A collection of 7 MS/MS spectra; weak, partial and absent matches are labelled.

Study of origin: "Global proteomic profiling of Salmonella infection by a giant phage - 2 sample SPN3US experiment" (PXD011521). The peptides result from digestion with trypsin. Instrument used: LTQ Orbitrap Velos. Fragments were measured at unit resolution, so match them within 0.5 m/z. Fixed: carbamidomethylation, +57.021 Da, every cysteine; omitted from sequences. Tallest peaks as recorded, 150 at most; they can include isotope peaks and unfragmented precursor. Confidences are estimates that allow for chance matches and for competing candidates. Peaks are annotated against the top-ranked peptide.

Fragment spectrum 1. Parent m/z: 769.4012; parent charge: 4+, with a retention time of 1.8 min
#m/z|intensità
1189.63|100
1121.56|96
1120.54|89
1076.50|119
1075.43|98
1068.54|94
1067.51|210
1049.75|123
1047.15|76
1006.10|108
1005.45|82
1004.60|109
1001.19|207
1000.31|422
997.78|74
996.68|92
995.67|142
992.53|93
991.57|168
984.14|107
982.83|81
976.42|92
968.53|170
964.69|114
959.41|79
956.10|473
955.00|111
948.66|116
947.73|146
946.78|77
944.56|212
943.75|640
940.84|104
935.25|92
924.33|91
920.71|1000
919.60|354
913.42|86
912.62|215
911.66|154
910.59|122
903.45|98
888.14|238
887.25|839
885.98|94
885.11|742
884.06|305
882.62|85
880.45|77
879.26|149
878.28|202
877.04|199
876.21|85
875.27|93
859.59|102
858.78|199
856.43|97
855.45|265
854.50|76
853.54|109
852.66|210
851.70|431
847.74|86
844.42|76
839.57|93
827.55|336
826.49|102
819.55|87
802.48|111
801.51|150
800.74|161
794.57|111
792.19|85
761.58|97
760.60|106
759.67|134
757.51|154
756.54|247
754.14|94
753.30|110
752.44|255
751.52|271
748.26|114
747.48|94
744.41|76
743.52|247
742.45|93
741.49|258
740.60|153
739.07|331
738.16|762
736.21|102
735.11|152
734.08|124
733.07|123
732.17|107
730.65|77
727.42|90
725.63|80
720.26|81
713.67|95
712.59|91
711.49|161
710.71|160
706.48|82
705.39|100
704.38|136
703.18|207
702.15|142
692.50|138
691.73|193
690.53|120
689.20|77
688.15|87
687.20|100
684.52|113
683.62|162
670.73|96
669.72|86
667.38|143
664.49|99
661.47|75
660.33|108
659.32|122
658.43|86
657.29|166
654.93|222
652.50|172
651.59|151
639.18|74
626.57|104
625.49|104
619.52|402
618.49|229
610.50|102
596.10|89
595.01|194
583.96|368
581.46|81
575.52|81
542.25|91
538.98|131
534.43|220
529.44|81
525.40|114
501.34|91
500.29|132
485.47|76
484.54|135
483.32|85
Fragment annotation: none
Leading candidate: unidentified

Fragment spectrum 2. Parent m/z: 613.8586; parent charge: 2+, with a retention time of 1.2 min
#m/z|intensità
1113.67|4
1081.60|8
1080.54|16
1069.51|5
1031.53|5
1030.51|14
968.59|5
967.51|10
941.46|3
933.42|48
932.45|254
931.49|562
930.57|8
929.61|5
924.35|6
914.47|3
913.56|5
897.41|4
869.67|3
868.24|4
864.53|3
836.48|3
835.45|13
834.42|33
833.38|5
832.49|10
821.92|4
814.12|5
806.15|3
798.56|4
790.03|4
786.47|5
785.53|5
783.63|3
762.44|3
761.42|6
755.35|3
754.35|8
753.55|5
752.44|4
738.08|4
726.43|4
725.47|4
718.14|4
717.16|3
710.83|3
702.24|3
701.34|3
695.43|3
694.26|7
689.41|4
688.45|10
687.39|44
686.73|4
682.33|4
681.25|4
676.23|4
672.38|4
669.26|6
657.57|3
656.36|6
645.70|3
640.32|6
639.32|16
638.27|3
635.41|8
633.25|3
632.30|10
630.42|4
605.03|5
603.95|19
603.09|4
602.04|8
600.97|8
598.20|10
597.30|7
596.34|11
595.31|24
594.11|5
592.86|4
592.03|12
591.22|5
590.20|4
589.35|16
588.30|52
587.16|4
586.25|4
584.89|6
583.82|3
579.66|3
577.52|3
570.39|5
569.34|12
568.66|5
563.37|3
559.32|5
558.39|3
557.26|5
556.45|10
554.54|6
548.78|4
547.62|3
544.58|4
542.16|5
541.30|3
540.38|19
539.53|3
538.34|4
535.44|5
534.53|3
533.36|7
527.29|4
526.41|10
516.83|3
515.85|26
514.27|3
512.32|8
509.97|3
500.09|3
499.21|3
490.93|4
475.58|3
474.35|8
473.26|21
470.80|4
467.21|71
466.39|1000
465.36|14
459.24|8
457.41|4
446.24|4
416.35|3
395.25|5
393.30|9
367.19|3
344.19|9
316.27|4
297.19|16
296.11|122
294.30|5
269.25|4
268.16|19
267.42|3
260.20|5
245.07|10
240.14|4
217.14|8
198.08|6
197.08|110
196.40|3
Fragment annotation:
- 473.26: y5+
- 588.30: y6+
- 687.39: y7+
- 834.42: y8+
- 931.49: y9+
- 466.39: y9++
- 515.85: y10++
- 197.08: b2+
- 296.11: b3+
- 474.35: y5+ 13C
- 589.35: y6+ 13C
- 688.45: y7+ 13C
- 835.45: y8+ 13C
- 932.45: y9+ 13C
Leading candidate: [Delta:H(2)C(2)]-IGVPFVDGGVIK - high
Modified residues: an acetaldehyde adduct on the N-terminus
Order not shown by the fragments: I1-G2, G8-K12

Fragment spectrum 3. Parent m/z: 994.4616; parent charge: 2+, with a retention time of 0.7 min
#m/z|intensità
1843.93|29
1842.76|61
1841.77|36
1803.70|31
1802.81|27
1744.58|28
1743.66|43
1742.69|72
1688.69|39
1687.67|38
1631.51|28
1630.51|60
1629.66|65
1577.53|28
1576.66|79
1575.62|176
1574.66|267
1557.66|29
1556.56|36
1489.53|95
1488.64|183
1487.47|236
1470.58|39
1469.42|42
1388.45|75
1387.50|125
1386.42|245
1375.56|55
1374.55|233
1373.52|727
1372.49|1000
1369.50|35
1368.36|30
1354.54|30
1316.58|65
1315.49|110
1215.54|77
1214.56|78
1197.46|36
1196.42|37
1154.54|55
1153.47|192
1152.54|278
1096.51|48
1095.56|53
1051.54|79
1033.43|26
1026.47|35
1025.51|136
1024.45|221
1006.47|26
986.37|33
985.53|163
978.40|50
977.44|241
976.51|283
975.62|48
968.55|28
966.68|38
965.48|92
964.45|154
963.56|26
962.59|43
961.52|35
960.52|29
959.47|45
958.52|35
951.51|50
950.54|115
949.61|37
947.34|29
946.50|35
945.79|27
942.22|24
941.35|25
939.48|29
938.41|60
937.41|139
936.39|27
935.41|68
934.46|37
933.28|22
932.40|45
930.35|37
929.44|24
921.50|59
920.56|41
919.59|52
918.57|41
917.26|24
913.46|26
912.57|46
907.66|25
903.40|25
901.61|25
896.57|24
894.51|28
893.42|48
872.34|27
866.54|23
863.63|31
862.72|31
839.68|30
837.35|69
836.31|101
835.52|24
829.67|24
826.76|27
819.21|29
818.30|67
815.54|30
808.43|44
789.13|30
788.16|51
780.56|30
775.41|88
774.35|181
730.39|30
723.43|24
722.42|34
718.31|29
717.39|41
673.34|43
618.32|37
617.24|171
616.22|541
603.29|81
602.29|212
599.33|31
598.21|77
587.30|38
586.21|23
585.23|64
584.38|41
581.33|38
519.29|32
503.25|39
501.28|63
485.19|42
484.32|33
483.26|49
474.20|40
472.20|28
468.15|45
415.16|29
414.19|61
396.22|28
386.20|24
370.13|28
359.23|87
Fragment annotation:
- 359.23: y3+
- 474.20: y4+
- 602.29: y5+
- 717.39: y6+
- 774.35: y7+
- 937.41: y8+
- 1024.45: y9+
- 1095.56: y10+
- 1152.54: y11+
- 1315.49: y12+
- 1372.49: y13+
- 1487.47: y14+
- 1574.66: y15+
- 1687.67: y16+
- 1802.81: y17+
- 414.19: b4+
- 501.28: b5+
- 616.22: b6+
- 673.34: b7+
- 836.31: b8+
- 893.42: b9+
- 964.45: b10+
- 1051.54: b11+
- 1214.56: b12+
- 1386.42: b14+
- 1629.66: b16+
- 1742.69: b17+
- 1841.77: b18+
- 585.23: y5-NH3+
- 1006.47: y9-H2O+
- 1354.54: y13-H2O+
- 396.22: b4-H2O+
- 483.26: b5-H2O+
- 598.21: b6-H2O+
- 818.30: b8-H2O+
- 1033.43: b11-H2O+
- 1196.42: b12-H2O+
- 1369.50: b14-NH3+
- 386.20: a4+
- 808.43: a8+
- 985.53: precursor-H2O++
- 586.21: y5-NH3+ 13C
- 603.29: y5+ 13C
- 617.24: b6+ 13C
- 775.41: y7+ 13C
- 837.35: b8+ 13C
- 894.51: b9+ 13C
- 938.41: y8+ 13C
- 965.48: b10+ 13C
- 1025.51: y9+ 13C
- 1153.47: y11+ 13C
- 1316.58: y12+ 13C
- 1373.52: y13+ 13C
- 1387.50: b14+ 13C
- 1488.64: y14+ 13C
- 1575.62: y15+ 13C
- 1630.51: b16+ 13C
- 1688.69: y16+ 13C
- 1743.66: b17+ 13C
- 1803.70: y17+ 13C
Leading candidate: GKDISN[Deamidated]GYGASYGDQDIVK - very high
Modified residues: deamidation on N6
Order not shown by the fragments: G1-K2

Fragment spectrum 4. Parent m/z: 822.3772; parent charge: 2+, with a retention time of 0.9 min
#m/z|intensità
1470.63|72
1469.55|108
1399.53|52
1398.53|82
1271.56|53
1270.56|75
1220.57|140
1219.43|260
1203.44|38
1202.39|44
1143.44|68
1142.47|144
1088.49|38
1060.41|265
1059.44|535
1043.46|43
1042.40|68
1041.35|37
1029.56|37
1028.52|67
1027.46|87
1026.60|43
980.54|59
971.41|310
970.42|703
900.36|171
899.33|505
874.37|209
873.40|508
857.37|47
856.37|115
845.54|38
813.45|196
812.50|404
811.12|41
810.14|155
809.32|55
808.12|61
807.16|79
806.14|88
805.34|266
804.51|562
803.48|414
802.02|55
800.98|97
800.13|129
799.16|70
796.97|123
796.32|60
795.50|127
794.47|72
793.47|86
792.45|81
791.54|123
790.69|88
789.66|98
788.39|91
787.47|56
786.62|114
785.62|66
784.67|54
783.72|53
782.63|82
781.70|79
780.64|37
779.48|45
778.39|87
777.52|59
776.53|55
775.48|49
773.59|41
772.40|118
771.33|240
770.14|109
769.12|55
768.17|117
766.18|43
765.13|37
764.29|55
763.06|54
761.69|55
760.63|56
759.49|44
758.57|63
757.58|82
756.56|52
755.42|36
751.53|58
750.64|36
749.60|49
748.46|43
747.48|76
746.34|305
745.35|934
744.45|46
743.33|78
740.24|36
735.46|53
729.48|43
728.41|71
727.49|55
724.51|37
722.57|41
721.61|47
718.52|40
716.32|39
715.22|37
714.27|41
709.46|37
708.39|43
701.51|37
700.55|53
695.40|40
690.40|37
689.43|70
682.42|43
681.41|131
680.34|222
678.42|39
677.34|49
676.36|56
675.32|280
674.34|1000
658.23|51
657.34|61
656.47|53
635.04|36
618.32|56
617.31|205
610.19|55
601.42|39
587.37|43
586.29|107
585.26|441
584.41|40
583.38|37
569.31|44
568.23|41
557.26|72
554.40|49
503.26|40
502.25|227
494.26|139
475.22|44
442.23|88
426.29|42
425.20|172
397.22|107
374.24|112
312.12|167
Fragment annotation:
- 374.24: y3+
- 502.25: y4+
- 617.31: y5+
- 674.34: y6+
- 745.35: y7+
- 873.40: y8+
- 1059.44: y9+
- 1219.43: y10+
- 312.12: b3+
- 425.20: b4+
- 585.26: b5+
- 771.33: b6+
- 899.33: b7+
- 970.42: b8+
- 1027.46: b9+
- 1142.47: b10+
- 1270.56: b11+
- 1398.53: b12+
- 1469.55: b13+
- 856.37: y8-NH3+
- 1042.40: y9-NH3+
- 397.22: a4+
- 557.26: a5+
- 743.33: a6+
- 426.29: b4+ 13C
- 503.26: y4+ 13C
- 586.29: b5+ 13C
- 618.32: y5+ 13C
- 675.32: y6+ 13C
- 746.34: y7+ 13C
- 772.40: b6+ 13C
- 857.37: y8-NH3+ 13C
- 874.37: y8+ 13C
- 900.36: b7+ 13C
- 971.41: b8+ 13C
- 1028.52: b9+ 13C
- 1043.46: y9-NH3+ 13C
- 1060.41: y9+ 13C
- 1143.44: b10+ 13C
- 1220.57: y10+ 13C
- 1271.56: b11+ 13C
- 1399.53: b12+ 13C
- 1470.63: b13+ 13C
Leading candidate: [Delta:H(2)C(2)]-IGDLCWQAGDQQAR - high
Modified residues: an acetaldehyde adduct on the N-terminus
Order not shown by the fragments: I1-D3

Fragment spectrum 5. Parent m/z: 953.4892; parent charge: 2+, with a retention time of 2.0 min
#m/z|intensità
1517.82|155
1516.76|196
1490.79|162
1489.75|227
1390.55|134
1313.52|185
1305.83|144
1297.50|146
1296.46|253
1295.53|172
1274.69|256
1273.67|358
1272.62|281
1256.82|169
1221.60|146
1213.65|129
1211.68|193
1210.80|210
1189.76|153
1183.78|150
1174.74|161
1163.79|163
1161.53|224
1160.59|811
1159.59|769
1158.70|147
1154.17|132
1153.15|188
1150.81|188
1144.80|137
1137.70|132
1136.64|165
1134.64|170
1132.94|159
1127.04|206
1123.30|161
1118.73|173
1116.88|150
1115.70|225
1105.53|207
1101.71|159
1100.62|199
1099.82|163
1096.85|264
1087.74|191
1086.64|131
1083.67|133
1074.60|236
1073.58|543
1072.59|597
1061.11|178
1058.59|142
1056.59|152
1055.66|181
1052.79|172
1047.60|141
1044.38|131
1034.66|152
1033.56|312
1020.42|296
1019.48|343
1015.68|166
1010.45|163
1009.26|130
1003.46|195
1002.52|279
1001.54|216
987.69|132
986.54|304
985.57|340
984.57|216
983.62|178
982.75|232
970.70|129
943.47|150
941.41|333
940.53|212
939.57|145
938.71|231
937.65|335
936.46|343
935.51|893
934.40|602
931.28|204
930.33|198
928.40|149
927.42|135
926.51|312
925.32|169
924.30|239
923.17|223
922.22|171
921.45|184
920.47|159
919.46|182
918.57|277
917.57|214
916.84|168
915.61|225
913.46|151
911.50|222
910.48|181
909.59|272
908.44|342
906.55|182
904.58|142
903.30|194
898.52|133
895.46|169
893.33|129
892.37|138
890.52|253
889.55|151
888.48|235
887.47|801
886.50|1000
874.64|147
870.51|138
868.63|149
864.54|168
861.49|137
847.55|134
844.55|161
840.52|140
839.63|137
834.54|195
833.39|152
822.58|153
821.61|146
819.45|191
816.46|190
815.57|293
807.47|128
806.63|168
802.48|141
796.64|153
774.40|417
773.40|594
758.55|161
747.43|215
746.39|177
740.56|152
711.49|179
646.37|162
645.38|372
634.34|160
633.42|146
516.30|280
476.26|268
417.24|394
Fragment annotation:
- 417.24: y3+
- 516.30: y4+
- 645.38: y5+
- 773.40: y6+
- 886.50: y7+
- 985.57: y8+
- 1072.59: y9+
- 1159.59: y10+
- 1272.62: y11+
- 1516.76: y13+
- 634.34: b5+
- 747.43: b6+
- 921.45: b8+
- 1489.75: b13+
- 1002.52: b9-H2O+
- 646.37: y5+ 13C
- 1490.79: b13+ 13C
- 1517.82: y13+ 13C
Leading candidate: FEIN[Deamidated]ELSSVIQEVLER - high / FEINELSSVIQ[Deamidated]EVLER - very low
Modified residues: deamidation on N4
Order not shown by the fragments: F1-I3, N4-E5, L14-R16

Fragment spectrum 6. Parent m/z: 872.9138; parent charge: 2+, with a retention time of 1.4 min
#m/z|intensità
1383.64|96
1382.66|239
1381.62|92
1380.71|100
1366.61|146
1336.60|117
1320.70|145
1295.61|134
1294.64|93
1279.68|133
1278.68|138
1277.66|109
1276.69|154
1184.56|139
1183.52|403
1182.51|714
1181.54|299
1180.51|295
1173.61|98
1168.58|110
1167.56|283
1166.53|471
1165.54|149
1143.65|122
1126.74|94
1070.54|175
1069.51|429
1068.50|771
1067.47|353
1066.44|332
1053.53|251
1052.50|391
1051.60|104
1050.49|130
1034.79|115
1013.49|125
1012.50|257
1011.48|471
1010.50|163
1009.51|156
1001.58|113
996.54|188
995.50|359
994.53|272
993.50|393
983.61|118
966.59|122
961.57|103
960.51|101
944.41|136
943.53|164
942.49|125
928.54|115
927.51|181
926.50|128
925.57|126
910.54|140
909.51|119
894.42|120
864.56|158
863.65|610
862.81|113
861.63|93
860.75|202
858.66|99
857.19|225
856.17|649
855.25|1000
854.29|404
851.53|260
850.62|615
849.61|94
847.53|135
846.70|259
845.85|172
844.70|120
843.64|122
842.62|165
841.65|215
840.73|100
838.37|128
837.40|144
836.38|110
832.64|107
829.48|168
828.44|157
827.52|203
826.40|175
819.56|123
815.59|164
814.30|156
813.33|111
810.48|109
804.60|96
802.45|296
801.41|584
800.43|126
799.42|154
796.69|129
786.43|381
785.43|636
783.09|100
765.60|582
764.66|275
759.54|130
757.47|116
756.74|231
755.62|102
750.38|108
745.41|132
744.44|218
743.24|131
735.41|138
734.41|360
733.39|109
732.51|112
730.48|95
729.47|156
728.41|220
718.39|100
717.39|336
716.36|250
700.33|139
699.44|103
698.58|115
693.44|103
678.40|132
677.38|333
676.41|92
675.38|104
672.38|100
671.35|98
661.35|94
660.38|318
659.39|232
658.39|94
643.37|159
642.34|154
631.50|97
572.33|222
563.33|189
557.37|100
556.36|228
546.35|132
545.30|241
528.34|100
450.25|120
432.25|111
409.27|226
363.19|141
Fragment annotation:
- 409.27: y3+
- 556.36: y4+
- 671.35: y5+
- 728.41: y6+
- 785.43: y7+
- 1011.48: y9+
- 1068.50: y10+
- 1182.51: y11+
- 1295.61: y12+
- 1382.66: y13+
- 765.60: y14++
- 363.19: b3+
- 450.25: b4+
- 563.33: b5+
- 677.38: b6+
- 734.41: b7+
- 960.51: b9+
- 1336.60: b13+
- 432.25: b4-H2O+
- 545.30: b5-H2O+
- 659.39: b6-H2O+
- 660.38: b6-NH3+
- 716.36: b7-H2O+
- 717.39: b7-NH3+
- 942.49: b9-H2O+
- 863.65: precursor-H2O++
- 557.37: y4+ 13C
- 661.35: b6-NH3+ 13C
- 678.40: b6+ 13C
- 718.39: b7-NH3+ 13C
- 735.41: b7+ 13C
- 786.43: y7+ 13C
- 1012.50: y9+ 13C
- 1069.51: y10+ 13C
- 1183.52: y11+ 13C
- 1383.64: y13+ 13C
Leading candidate: TNFSLNGP[Oxidation]LGGDFSFR - low

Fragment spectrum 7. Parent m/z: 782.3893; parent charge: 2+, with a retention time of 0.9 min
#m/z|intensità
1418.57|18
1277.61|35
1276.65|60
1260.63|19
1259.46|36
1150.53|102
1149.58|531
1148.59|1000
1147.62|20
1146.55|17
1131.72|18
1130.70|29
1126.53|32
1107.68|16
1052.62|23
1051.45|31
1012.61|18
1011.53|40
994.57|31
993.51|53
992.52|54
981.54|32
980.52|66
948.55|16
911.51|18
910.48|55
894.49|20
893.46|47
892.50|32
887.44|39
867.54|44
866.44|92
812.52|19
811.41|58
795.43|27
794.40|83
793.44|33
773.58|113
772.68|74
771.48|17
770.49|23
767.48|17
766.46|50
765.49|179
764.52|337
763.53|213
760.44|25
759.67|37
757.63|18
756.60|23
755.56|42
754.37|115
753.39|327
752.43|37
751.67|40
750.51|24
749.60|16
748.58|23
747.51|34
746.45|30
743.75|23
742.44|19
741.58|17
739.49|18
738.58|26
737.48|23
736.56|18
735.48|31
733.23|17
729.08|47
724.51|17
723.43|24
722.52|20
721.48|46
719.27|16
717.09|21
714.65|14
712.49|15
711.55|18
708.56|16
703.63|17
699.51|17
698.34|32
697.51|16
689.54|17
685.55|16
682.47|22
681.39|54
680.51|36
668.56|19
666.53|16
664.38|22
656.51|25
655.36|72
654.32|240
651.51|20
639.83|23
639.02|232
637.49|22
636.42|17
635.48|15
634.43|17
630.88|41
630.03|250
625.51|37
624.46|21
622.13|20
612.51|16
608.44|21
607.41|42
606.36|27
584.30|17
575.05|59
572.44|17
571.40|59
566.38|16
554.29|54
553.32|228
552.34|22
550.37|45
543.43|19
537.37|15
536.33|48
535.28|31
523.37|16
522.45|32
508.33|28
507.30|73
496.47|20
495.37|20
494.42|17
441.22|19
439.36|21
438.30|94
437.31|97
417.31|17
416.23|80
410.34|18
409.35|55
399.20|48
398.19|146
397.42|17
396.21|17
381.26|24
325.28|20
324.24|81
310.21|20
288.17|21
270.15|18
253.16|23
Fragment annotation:
- 310.21: y2+
- 381.26: y3+
- 553.32: y5+
- 654.32: y6+
- 753.39: y7+
- 866.44: y8+
- 980.52: y9+
- 1051.45: y10+
- 1148.59: y11+
- 1276.65: y12+
- 639.02: y12++
- 288.17: b2+
- 416.23: b3+
- 698.34: b6+
- 811.41: b7+
- 910.48: b8+
- 1011.53: b9+
- 1126.53: b10+
- 535.28: y5-H2O+
- 536.33: y5-NH3+
- 630.03: y12-H2O++
- 398.19: b3-H2O+
- 681.39: b6-NH3+
- 793.44: b7-H2O+
- 794.40: b7-NH3+
- 892.50: b8-H2O+
- 893.46: b8-NH3+
- 773.58: precursor-H2O++
- 417.31: b3+ 13C
- 537.37: y5-NH3+ 13C
- 554.29: y5+ 13C
- 655.36: y6+ 13C
- 682.47: b6-NH3+ 13C
- 699.51: b6+ 13C
- 754.37: y7+ 13C
- 795.43: b7-NH3+ 13C
- 812.52: b7+ 13C
- 867.54: y8+ 13C
- 894.49: b8-NH3+ 13C
- 911.51: b8+ 13C
- 981.54: y9+ 13C
- 1012.61: b9+ 13C
- 1052.62: y10+ 13C
- 1149.58: y11+ 13C
- 1277.61: y12+ 13C
Leading candidate: WTQPANIVTN[Deamidated]GAYK - very high
Modified residues: deamidation on N10
Order not shown by the fragments: W1-T2, Y13-K14